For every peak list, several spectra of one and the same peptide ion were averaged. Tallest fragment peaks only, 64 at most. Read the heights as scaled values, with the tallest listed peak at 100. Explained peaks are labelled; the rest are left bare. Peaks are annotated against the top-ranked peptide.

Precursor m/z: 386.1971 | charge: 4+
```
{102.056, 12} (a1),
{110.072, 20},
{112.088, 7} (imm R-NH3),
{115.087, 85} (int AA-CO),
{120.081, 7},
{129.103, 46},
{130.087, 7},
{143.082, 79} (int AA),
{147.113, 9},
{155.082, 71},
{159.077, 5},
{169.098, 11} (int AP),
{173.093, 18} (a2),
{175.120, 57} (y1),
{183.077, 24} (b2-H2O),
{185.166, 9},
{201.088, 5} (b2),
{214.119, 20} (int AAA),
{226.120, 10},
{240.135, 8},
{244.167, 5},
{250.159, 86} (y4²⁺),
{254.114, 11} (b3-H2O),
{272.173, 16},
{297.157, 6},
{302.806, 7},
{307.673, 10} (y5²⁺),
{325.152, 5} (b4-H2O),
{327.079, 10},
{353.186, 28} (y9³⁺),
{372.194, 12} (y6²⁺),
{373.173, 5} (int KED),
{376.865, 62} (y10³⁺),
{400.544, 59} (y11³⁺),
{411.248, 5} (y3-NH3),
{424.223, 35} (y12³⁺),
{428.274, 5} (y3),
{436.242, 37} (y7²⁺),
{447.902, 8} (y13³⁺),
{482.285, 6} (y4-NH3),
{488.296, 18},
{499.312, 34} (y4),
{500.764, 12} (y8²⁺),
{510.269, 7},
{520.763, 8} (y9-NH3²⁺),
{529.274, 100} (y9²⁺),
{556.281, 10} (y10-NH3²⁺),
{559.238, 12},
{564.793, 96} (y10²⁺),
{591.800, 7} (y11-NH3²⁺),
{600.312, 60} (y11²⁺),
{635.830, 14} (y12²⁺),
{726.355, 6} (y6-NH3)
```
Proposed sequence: EAAAAAGEKEDAPRR [almost certain]
Modifications: none; Chemical formula: C62H104N22O24; Theoretical neutral mass: 1540.7594 Da; Bond coverage: 12 of 14; Stretches of unproven order: E1-A2, P13-R14

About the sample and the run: The origin of the sample is Escherichia coli. The data were collected using HCD fragmentation.